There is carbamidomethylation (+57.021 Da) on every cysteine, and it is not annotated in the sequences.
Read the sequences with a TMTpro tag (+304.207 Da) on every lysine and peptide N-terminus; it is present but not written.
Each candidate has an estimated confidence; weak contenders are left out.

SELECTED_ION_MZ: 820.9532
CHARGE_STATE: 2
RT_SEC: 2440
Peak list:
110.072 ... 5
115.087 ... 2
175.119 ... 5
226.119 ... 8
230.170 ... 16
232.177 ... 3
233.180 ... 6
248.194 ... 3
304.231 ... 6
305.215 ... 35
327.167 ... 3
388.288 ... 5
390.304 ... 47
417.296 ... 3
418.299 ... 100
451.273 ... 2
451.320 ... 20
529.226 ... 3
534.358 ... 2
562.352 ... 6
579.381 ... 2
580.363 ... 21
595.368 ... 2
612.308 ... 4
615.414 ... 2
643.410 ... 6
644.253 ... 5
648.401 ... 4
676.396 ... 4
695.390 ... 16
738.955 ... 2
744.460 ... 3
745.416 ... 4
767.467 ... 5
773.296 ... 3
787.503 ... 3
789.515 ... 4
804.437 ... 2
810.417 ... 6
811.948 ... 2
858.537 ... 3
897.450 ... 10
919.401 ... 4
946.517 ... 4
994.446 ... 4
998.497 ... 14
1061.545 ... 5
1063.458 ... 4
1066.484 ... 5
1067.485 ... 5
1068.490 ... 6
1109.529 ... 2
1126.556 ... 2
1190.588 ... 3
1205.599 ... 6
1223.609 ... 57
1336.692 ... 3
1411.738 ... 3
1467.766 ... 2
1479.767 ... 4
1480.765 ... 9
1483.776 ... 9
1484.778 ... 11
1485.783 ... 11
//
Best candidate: LPQTSDDEK
Chance of being right: 99%
Elemental formula: C58[13C]14H119N13[15N]4O25
Monoisotopic mass: 1639.8914 Da
Explained intensity: 69%
Bonds covered: 8 of 8
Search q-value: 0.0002
Protein: SRA stem-loop-interacting RNA-binding protein, mitochondrial (SLIRP, Q9GZT3)
Neutral mass: 1639.892 Da
Order not shown by the fragments: none
Fragment ions: int PQ 226.119; cleaved tag 305.215; int PQT 327.167; a1 390.304; b1 418.299; y1 451.320; int PQTSD 529.226; y2-H2O 562.352; y2 580.363; y8(2+) 612.308; a3 615.414; b3 643.410; int PQTSDD 644.253; y3 695.390; b4 744.460; y4 810.417; precursor-H2O(2+) 811.948; y5 897.450; b6 946.517; y6 998.497; b7 1061.545; y7-NH3 1109.529; y7 1126.556; b8 1190.588; y8-H2O 1205.599; y8 1223.609

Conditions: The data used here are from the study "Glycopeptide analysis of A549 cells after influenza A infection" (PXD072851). Experimental condition: organism: Homo sapiens; influenza A virus; strain: A549; material: cells; fraction: F13. Protein digestion was performed with trypsin. Fragmented using HCD.